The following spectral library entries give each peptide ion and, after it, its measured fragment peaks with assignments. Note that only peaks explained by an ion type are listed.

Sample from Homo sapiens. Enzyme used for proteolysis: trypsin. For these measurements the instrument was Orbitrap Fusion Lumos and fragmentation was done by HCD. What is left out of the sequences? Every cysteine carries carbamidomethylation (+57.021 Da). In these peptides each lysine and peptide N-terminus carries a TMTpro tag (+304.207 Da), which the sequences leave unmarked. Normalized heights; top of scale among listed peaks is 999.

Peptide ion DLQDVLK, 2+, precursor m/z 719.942
305.214	148	cleaved tag
420.241	542	b1
451.320	759	y1
505.330	65	a2
533.325	202	b2
564.404	451	y2
661.384	219	b3
663.472	459	y3
710.936	97	prec-H2O^2+
711.428	58	prec-NH3^2+
776.410	999	b4
778.499	236	y4
847.484	69	a5
875.479	620	b5
889.532	71	y5-NH3
906.556	134	y5
988.562	539	b6
1019.641	256	y6
Match probability: 85%
Other possibilities: DLQDVIK: 10%

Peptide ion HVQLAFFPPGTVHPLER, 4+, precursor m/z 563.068
110.071	209	imm. H
120.081	399	imm. F
175.119	114	y1
221.640	97	b1^2+
326.182	61	y5^2+
335.204	999	b3^2+
391.746	540	b4^2+
414.278	84	a1
427.264	496	b5^2+
442.273	567	b1
500.798	179	b6^2+
503.277	350	y9^2+
514.298	555	y4
541.342	377	b2
542.797	73	y10-H2O^2+
551.803	992	y10^2+
589.308	68	internal PPGTVH
651.356	223	y5
669.400	108	b3
750.423	89	y6
853.521	73	b5
908.493	191	y8
1000.589	77	b6
1005.546	632	y9
1102.598	309	y10
1147.658	77	b7
Match probability: 99%